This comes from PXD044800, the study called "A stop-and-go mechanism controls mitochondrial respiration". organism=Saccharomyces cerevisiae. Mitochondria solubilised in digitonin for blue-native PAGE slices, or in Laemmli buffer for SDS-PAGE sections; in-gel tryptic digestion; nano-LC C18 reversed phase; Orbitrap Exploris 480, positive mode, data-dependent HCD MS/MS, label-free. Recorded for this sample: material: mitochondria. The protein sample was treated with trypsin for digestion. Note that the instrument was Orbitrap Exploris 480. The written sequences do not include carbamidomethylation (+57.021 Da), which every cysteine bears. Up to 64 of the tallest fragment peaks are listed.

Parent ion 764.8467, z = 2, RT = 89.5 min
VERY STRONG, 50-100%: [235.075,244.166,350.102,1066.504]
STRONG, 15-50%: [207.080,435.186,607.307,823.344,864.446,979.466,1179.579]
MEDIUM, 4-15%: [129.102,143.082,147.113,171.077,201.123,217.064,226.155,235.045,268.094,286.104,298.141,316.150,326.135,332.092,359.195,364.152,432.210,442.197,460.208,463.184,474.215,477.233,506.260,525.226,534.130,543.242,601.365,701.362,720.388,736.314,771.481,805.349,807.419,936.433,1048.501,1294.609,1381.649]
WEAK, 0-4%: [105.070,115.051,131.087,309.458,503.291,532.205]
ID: M[Oxidation]SDISDGSLTFDPK [99%]
Mods: oxidation on M1
Monoisotopic mass: 1527.6763 Da
Error: +1.7 ppm
Explained intensity: 80%
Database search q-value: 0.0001
Protein match: Small ribosomal subunit protein uS4m (NAM9, P27929)
Position in protein: 362-375
Observed mass: 1527.679 Da
Order not fixed by the main ion series: none
Ions assigned: 129.102 [y1-H2O], 147.113 [y1], 171.077 [b2-CH4SO], 201.123 [int. IS], 207.080 [a2], 217.064 [b2-H2O], 226.155 [y2-H2O], 235.075 [b2], 244.166 [y2], 286.104 [b3-CH4SO], 298.141 [int. SDI-H2O], 316.150 [int. SDI], 332.092 [b3-H2O], 350.102 [b3], 359.195 [y3], 364.152 [int. TFD], 463.184 [b4], 477.233 [int. LTFD], 506.260 [y4], 532.205 [b5-H2O], 607.307 [y5], 720.388 [y6], 807.419 [y7], 864.446 [y8], 979.466 [y9], 1048.501 [y10-H2O], 1066.504 [y10], 1179.579 [y11], 1294.609 [y12], 1381.649 [y13]